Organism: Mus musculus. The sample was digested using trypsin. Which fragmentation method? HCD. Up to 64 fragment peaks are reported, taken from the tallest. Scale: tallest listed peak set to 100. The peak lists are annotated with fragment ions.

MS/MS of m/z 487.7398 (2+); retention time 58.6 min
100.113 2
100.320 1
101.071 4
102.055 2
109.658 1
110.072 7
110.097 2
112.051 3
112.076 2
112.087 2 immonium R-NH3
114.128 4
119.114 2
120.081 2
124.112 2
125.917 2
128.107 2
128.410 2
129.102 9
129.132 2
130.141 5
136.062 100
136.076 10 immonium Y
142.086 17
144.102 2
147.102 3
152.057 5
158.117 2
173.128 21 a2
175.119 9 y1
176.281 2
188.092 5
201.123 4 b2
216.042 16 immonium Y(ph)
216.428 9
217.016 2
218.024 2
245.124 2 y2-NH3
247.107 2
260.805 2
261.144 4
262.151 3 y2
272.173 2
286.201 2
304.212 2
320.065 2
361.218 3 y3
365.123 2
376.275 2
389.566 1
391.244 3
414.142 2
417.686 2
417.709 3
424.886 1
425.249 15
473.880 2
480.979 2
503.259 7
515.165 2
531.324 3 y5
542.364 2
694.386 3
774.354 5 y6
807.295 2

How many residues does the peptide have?
It contains 8 residues.

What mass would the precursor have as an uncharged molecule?
973.465 Da, which is the difference m/z − 1.00728 multiplied by 2.

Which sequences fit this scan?
1) TVY(ph)AVVSR 99%

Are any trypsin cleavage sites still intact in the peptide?
No missed cleavages.

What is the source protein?
SLAM family member 5 (Cd84, Q18PI6), residues 263 to 270.